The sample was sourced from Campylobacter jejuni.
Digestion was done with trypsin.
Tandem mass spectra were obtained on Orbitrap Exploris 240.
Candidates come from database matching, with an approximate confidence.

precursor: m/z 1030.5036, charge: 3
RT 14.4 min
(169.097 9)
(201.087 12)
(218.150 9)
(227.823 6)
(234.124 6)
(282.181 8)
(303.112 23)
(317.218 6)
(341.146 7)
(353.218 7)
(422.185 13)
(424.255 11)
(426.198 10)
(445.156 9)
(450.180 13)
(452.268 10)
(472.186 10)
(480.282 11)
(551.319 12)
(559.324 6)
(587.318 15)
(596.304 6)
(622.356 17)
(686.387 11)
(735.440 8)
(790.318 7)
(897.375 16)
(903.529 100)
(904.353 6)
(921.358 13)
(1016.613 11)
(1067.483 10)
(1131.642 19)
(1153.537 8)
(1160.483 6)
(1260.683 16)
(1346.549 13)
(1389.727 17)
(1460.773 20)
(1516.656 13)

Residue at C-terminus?
It is lysine (K).

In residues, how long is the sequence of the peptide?
It contains 31 residues.

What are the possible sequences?
GMNFPGGEMPAAADLGIAEEDIPAIAAYVAK
Confidence: very strong

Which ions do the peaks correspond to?
ion	m/z
y2	218.150
y3	317.218
y4	480.282
y5	551.319
y6	622.356
y7	735.440
y9	903.529
y9^2+	452.268
y10	1016.613
y11	1131.642
y12	1260.683
y13	1389.727
y14	1460.773
b3	303.112
b4	450.180
b8	790.318
b9	921.358
b12	1160.483
b14	1346.549
b16	1516.656
a4	422.185
int(PA)	169.097
int(AE)	201.087
int(IPA)	282.181
int(PGGE)	341.146
int(PAIA)	353.218
int(PAIAA)	424.255
int(PAAAD)	426.198
int(AEED)	445.156
int(PGGEM)	472.186
int(PAIAAY)	587.318